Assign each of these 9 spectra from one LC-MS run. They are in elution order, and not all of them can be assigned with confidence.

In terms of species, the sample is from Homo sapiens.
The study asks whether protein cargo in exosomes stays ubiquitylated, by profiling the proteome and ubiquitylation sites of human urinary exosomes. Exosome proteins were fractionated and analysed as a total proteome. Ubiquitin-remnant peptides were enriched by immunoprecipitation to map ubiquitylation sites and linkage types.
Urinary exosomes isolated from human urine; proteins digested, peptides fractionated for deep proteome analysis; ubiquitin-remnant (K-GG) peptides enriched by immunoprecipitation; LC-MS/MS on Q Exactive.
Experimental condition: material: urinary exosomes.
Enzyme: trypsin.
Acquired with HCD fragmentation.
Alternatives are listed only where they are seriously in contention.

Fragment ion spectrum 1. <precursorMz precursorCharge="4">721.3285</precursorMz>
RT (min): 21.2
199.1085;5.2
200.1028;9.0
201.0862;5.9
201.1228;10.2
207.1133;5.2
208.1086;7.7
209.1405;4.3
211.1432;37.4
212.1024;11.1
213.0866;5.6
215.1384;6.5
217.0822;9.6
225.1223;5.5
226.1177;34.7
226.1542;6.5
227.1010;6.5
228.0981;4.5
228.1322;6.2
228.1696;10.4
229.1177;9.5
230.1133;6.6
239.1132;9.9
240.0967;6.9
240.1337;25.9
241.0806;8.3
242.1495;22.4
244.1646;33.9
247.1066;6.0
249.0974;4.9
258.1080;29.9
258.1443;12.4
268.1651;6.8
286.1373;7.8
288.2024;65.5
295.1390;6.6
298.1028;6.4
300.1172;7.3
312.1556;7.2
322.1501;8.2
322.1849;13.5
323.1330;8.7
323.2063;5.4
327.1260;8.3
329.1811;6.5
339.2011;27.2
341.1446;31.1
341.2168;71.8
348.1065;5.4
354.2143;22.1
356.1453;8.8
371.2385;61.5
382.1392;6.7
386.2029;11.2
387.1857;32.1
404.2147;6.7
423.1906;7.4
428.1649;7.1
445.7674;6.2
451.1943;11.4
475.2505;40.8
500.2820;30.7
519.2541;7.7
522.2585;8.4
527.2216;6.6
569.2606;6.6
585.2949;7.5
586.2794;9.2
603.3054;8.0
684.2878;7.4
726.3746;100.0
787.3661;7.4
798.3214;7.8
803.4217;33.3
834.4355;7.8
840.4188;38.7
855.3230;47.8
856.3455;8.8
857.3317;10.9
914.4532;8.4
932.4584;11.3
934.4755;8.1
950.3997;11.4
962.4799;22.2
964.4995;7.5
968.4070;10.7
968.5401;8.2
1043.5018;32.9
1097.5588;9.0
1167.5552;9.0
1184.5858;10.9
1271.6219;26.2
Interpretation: PSHEMTDGLVEGEAGTSSEKNPEEPVR (prob. 0.90)
Precursor error: -6.5 ppm
Source protein: Solute carrier family 12 member 3 (SLC12A3, P55017)
Organism: Homo sapiens
Interpreted peaks:
- 726.37: y6
- 371.24: y3
- 855.32: b8
- 840.42: y7
- 387.19: int TDGL
- 341.14: int NPE
- 500.28: y4
- 258.11: int GEA
- 1271.62: y11
- 354.21: y3-NH3
- 451.19: b4
- 950.40: b9-H2O
- 212.10: int AGT-H2O
- 1184.59: y10
- 968.41: b9
- 1097.56: y9
- 1167.56: y10-NH3
- 356.15: int PEE
- 323.13: int NPE-H2O
- 322.15: b3
- 286.14: int DGL
- 428.16: b8++
- 240.10: int GEA-H2O
- 230.11: int AGT

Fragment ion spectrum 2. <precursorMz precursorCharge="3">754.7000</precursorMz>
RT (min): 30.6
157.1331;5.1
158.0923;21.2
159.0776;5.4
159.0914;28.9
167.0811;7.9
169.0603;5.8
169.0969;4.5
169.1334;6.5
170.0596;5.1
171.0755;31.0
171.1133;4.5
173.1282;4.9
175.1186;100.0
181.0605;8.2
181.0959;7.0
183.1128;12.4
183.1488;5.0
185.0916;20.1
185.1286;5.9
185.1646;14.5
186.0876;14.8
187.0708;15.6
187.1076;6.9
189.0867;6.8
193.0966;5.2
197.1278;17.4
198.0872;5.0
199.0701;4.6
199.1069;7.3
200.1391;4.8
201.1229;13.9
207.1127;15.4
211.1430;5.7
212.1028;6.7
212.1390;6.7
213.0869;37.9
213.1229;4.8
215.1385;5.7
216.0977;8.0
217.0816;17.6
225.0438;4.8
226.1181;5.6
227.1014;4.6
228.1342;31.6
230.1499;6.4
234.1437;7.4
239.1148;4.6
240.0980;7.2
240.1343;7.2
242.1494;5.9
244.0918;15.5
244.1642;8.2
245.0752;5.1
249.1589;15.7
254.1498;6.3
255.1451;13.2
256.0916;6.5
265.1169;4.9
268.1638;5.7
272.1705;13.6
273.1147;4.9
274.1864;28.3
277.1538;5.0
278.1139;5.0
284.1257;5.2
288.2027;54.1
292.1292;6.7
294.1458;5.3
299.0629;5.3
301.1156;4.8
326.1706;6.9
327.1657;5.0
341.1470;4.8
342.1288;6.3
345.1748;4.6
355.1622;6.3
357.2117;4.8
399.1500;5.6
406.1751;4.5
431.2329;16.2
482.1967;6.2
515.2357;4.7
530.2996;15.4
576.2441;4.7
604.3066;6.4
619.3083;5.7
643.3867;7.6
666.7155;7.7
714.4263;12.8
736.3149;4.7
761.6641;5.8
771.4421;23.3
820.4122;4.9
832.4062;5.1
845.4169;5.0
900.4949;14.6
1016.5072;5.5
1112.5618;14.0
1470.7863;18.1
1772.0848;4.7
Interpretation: TDGQLNYQAASPDEGALVNAAR isolated at M+1 (prob. 0.90)
Source protein: Phospholipid-transporting ATPase IC (ATP8B1, O43520)
Organism: Homo sapiens
Interpreted peaks:
- 175.12: y1
- 771.44: y8
- 158.09: y1-NH3
- 217.08: b2
- 431.23: y4
- 530.30: y5
- 900.49: y9
- 1112.56: y11
- 714.43: y7
- 643.39: y6
- 189.09: a2
- 256.09: b3-H2O
- 342.13: int PDE
- 242.15: int GAL
- 399.15: int PDEG
- 327.17: int AASP
- 301.12: int DGQ
- 515.24: b5
- 199.07: b2-H2O

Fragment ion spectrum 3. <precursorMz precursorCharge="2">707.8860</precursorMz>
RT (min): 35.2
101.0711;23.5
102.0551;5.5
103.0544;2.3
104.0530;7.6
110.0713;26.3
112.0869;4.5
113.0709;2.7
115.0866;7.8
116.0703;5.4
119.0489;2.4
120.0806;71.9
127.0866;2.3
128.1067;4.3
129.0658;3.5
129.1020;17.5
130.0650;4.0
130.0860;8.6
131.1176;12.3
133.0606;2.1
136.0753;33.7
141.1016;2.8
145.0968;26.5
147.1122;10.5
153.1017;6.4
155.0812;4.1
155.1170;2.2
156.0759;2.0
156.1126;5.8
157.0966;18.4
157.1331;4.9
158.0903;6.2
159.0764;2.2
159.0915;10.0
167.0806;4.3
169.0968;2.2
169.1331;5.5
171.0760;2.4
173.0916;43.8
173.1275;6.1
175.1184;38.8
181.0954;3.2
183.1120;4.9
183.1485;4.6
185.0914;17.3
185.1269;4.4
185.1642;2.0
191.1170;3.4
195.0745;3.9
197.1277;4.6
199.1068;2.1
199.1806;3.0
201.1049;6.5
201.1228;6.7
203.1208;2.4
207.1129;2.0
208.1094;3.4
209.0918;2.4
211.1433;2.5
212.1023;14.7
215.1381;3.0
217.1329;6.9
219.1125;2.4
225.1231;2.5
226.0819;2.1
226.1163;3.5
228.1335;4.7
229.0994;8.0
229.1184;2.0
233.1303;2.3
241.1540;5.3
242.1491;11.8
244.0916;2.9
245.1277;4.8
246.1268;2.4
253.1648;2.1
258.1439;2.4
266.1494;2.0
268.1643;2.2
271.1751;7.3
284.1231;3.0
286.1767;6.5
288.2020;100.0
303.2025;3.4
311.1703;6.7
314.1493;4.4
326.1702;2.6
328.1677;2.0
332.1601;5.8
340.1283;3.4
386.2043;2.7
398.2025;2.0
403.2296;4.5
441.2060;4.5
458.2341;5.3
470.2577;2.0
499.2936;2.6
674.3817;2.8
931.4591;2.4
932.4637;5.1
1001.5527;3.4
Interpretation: TALQPMVSALN[+0.9840]IR (prob. 0.99)
Precursor error: -5.3 ppm
Source protein: Uromodulin (UMOD, P07911)
Organism: Homo sapiens
Interpreted peaks:
- 288.20: y2
- 173.09: b2
- 175.12: y1
- 145.10: a2
- 101.07: imm Q
- 104.05: imm M
- 271.18: y2-NH3
- 286.18: b3
- 158.09: y1-NH3
- 403.23: y3
- 112.09: imm R-NH3
- 155.08: b2-H2O
- 674.38: y6
- 386.20: y3-NH3
- 258.14: int VSA
- 268.16: b3-H2O
- 328.17: int PMV

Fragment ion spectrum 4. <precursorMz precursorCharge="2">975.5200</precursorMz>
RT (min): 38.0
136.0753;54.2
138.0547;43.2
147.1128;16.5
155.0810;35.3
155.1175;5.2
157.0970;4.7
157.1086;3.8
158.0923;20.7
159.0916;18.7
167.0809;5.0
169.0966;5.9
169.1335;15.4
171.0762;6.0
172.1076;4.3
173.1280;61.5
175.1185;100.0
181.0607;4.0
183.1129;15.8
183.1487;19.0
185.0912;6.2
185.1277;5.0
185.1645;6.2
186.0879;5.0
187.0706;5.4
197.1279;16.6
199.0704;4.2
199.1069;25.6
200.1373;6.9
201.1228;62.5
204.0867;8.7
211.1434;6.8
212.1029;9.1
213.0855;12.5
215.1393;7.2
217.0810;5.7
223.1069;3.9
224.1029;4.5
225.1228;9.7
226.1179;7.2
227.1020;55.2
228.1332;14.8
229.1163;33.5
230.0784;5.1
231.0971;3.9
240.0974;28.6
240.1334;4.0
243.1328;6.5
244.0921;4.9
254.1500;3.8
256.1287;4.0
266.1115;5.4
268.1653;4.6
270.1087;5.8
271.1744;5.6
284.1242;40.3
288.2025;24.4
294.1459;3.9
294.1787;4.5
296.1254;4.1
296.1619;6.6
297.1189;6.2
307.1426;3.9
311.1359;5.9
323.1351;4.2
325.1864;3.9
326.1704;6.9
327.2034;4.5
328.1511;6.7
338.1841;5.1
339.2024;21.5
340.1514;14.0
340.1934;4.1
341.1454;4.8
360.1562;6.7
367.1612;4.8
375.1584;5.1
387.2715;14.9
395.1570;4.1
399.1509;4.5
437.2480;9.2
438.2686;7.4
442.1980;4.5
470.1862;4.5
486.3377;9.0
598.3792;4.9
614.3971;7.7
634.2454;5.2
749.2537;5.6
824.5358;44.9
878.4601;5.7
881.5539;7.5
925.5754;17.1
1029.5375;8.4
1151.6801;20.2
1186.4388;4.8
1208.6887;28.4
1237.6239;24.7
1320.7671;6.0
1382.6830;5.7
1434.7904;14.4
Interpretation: SLEQGPEGPETPIQVVLR isolated at M+1 (prob. 0.90)
Source protein: Kinesin-like protein KIF12 (KIF12, Q96FN5)
Organism: Homo sapiens
Interpreted peaks:
- 175.12: y1
- 201.12: b2
- 173.13: a2
- 824.54: y7
- 284.12: int GPE
- 1208.69: y11
- 288.20: y2
- 339.20: int PIQ
- 158.09: y1-NH3
- 1151.68: y10
- 925.58: y8
- 183.11: b2-H2O
- 387.27: y3
- 1434.79: y13
- 486.34: y4
- 614.40: y5
- 438.27: int PIQV
- 328.15: int PET
- 271.17: y2-NH3
- 266.11: int GPE-H2O
- 341.15: int GPEG
- 327.20: int QVV
- 157.11: y1-H2O

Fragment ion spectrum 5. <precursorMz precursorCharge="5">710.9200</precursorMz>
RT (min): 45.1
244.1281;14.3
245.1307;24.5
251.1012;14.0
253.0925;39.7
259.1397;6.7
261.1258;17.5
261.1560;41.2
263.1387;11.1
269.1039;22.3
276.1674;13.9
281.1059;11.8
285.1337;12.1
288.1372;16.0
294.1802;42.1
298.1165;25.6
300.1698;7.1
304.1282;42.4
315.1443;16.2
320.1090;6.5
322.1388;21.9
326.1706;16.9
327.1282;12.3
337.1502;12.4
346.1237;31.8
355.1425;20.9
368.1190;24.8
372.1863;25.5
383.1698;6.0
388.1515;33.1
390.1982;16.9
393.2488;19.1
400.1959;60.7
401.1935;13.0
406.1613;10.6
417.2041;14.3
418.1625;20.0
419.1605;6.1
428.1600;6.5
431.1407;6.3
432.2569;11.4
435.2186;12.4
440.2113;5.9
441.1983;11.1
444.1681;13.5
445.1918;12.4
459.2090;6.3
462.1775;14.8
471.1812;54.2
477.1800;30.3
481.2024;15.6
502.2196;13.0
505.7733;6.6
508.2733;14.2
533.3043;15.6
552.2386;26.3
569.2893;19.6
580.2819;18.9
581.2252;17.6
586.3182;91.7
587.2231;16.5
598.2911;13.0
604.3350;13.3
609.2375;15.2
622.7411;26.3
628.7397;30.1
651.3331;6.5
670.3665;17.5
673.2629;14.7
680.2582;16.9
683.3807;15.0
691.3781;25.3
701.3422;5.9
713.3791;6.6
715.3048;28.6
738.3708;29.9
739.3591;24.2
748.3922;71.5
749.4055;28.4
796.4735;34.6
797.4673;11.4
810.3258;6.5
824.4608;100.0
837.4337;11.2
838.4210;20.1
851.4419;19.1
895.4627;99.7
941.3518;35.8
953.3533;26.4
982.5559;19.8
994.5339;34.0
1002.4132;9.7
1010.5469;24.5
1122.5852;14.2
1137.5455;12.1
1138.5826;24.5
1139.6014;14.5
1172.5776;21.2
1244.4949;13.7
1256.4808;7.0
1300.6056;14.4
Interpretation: HMHFDGTDYGTLLSQQMGMVYALDHDPVENK isolated at M+1 (prob. 0.50); else HMHFDGTDYGTLLSQQ[+0.9840]MGMVYALDHDPVENK (prob. 0.20); else HMHFDGTDYGTLLSQ[+0.9840]QMGMVYALDHDPVENK (prob. 0.20)
Source protein: Pro-epidermal growth factor (EGF, P01133)
Organism: Homo sapiens
Interpreted peaks (best match):
- 586.32: y5
- 471.18: b8++
- 304.13: int YGT-H2O
- 261.16: y2
- 941.35: b8
- 388.15: b3-H2O
- 622.74: b11-H2O++
- 372.19: y3-H2O
- 368.12: int DHD
- 269.10: b2
- 322.14: int YGT
- 838.42: y7
- 569.29: y10++
- 581.23: b10++
- 326.17: int PVE
- 390.20: y3
- 288.14: int GMV
- 481.20: int LDHD
- 462.18: b8-H2O++
- 1300.61: y11
- 244.13: y2-NH3
- 1244.49: b11-H2O
- 1137.55: y10
- 441.20: int DPVE
- 406.16: b3
- 320.11: int MGM
- 701.34: y6
- 440.21: int PVEN

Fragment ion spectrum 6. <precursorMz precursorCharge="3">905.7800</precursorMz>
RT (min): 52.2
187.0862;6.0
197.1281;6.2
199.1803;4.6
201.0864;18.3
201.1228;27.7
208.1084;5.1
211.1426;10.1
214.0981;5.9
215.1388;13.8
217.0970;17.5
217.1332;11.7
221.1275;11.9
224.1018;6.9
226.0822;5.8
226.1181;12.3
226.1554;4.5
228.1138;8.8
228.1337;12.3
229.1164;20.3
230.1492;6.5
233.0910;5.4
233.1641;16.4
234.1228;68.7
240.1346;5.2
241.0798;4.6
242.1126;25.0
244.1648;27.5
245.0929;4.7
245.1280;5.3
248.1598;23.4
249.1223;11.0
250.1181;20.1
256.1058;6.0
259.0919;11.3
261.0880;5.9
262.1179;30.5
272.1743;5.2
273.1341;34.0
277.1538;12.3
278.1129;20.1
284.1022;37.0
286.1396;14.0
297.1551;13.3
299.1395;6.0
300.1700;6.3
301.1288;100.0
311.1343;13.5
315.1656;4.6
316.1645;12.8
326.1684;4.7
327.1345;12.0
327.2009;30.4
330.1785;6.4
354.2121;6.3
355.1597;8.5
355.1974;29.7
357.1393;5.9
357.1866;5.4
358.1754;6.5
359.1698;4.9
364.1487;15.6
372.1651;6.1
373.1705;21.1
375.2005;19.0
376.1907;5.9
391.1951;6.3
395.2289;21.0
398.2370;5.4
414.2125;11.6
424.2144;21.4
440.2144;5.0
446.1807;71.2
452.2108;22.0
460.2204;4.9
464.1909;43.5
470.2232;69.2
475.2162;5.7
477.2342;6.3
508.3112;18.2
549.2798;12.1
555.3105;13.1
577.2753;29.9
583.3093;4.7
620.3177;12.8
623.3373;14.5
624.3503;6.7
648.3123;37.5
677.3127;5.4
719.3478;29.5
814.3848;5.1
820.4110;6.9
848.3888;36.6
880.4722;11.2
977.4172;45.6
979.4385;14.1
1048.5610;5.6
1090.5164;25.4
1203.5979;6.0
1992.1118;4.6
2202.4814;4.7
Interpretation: HYYIAAEEIIWN[+0.9840]YAPSGIDIFTK (prob. 0.95)
Precursor error: -3.2 ppm
Source protein: Ceruloplasmin (CP, P00450)
Organism: Homo sapiens
Interpreted peaks:
- 301.13: b2
- 446.18: b3-H2O
- 470.22: int PSGID
- 464.19: b3
- 648.31: b5
- 848.39: b7
- 273.13: a2
- 577.28: b4
- 355.20: int PSGI
- 719.35: b6
- 1090.52: b9
- 242.11: int PSG
- 248.16: y2
- 373.17: int SGID
- 395.23: y3
- 508.31: y4
- 623.34: y5
- 286.14: int GID
- 620.32: a5
- 549.28: a4
- 880.47: y8
- 224.10: int PSG-H2O
- 230.15: y2-H2O
- 477.23: int DIFT
- 1203.60: b10
- 1048.56: y10
- 440.21: int YYI
- 583.31: int PSGIDI

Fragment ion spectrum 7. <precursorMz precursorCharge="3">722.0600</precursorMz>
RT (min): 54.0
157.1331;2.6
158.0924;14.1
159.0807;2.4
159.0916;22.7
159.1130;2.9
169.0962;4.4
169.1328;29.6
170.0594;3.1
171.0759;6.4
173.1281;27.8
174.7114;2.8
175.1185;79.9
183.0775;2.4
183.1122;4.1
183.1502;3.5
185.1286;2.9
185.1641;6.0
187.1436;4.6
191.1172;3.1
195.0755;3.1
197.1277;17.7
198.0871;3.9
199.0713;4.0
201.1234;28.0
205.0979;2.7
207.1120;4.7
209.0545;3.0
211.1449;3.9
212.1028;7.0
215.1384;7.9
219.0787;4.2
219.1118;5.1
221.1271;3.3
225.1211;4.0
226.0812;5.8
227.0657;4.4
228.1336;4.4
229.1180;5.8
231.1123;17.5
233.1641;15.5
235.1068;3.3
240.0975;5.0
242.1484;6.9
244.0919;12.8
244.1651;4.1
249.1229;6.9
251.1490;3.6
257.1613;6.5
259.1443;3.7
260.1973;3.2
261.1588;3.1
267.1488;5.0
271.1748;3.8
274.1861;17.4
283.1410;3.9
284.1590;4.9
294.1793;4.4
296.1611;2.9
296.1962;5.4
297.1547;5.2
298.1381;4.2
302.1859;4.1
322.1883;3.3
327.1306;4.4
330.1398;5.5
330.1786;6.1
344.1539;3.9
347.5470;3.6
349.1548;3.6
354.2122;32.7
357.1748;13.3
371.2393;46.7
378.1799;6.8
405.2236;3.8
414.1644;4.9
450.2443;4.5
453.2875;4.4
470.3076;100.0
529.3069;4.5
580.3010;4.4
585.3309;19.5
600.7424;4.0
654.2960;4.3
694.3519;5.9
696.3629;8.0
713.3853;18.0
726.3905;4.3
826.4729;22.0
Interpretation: VSNQ[+0.9840]TLSLFFTVLQDVPVR (prob. 0.60); else VSN[+0.9840]QTLSLFFTVLQDVPVR (prob. 0.20); else VSNQTLSLFFTVLQDVPVR isolated at M+1 (prob. 0.10)
Source protein: Alpha-2-macroglobulin (A2M, P01023)
Organism: Homo sapiens
Interpreted peaks (best match):
- 470.31: y4
- 175.12: y1
- 371.24: y3
- 354.21: y3-NH3
- 169.13: int VP-CO
- 201.12: int LS
- 173.13: int LS-CO
- 826.47: y7
- 585.33: y5
- 713.39: y6
- 197.13: int VP
- 231.11: int FT-H2O
- 274.19: y2
- 233.16: int LF-CO
- 158.09: y1-NH3
- 357.17: int LQD
- 244.09: int NQ[+0.9840]
- 696.36: y6-NH3
- 215.14: int TL
- 242.15: int LQ
- 249.12: int FT
- 257.16: y2-NH3
- 296.20: int VPV
- 187.14: int TL-CO
- 169.10: b2-H2O
- 183.11: int LS-H2O
- 283.14: b3-H2O
- 405.22: y7-NH3++
- 221.13: int FT-CO
- 261.16: int LF
- 159.11: a2

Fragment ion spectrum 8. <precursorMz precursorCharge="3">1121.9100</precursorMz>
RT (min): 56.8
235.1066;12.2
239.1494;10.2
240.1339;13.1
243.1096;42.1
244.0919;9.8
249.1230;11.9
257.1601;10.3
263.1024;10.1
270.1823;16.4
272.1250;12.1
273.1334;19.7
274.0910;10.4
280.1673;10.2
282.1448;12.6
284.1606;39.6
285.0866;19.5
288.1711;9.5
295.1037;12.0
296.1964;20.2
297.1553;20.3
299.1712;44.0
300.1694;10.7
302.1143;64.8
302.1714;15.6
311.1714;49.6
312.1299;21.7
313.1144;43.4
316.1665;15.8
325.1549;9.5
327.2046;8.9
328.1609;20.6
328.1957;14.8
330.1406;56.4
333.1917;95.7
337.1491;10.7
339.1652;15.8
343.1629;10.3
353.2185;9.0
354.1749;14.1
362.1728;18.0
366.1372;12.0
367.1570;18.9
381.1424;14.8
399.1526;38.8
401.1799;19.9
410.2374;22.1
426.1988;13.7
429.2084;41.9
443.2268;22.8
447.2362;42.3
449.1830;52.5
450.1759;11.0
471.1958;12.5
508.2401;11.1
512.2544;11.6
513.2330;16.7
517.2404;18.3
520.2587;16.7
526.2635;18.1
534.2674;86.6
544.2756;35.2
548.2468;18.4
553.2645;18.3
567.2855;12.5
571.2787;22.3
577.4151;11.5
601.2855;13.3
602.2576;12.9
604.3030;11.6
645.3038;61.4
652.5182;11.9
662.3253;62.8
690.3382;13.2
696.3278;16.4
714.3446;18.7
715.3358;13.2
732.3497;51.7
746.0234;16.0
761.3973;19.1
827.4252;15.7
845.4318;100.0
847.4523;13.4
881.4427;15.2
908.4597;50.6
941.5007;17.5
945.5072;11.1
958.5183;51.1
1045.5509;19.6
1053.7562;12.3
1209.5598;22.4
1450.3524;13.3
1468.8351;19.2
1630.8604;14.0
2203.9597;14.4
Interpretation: KQDATSTIISITNN[+0.9840]VIGQGLVWDFVQSNWK (prob. 0.40); else KQDATSTIISITN[+0.9840]NVIGQGLVWDFVQSNWK (prob. 0.30); else KQDATSTIISITNNVIGQ[+0.9840]GLVWDFVQSNWK (prob. 0.20); else KQDATSTIISITNNVIGQGLVWDFVQSNWK isolated at M+1 (prob. 0.10)
Source protein: Aminopeptidase N (ANPEP, P15144)
Organism: Homo sapiens
Interpreted peaks (best match):
- 845.43: b8
- 333.19: y2
- 534.27: y4
- 302.11: int WD
- 662.33: y5
- 645.30: y5-NH3
- 330.14: int QSN
- 449.18: int WDF
- 732.35: b7
- 958.52: b9
- 908.46: y7
- 299.17: int IGQ
- 447.24: y3
- 243.11: int GQG
- 429.21: int VQSN
- 284.16: int STI-H2O
- 544.28: b5
- 443.23: b4
- 1209.56: y9
- 312.13: int QSN-H2O
- 401.18: int VWD
- 1045.55: b10
- 761.40: y6
- 714.34: b7-H2O
- 548.25: int VWDF
- 517.24: y4-NH3
- 526.26: b5-H2O
- 362.17: int DFV
- 941.50: b9-NH3
- 270.18: int VIG
- 316.17: y2-NH3
- 827.43: b8-H2O
- 302.17: int STI
- 354.17: b3-H2O
- 426.20: b4-NH3
- 240.13: b2-NH3
- 235.11: int DF-CO
- 512.25: y8++
- 257.16: b2
- 239.15: b2-H2O
- 263.10: int DF
- 244.09: int QD

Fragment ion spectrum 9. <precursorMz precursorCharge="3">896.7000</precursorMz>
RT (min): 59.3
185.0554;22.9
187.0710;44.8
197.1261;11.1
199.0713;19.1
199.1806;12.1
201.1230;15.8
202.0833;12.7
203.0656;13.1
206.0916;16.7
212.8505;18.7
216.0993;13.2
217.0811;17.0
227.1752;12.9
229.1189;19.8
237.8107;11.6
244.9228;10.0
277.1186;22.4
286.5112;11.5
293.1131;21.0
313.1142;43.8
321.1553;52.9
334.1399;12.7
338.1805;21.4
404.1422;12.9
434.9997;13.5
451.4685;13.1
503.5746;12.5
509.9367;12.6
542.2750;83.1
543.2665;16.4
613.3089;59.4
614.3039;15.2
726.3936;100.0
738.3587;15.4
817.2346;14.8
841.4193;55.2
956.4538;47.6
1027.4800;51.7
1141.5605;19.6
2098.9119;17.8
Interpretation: DSQYEMDSEFEGELADDLAGFYR isolated at M+1 (prob. 0.75); else DSQ[+0.9840]YEMDSEFEGELADDLAGFYR (prob. 0.10)
Source protein: Aminopeptidase N (ANPEP, P15144)
Organism: Homo sapiens
Interpreted peaks (best match):
- 726.39: y6
- 542.28: y4
- 613.31: y5
- 841.42: y7
- 321.16: y2-NH3
- 1027.48: y9
- 956.45: y8
- 187.07: int EG
- 313.11: b3-H2O
- 185.06: b2-H2O
- 277.12: int EF
- 338.18: y2
- 293.11: int YE
- 229.12: int DL
- 199.07: int SE-H2O
- 217.08: int SE
- 201.12: int DL-CO
- 216.10: int SQ
- 203.07: b2
- 334.14: int FEG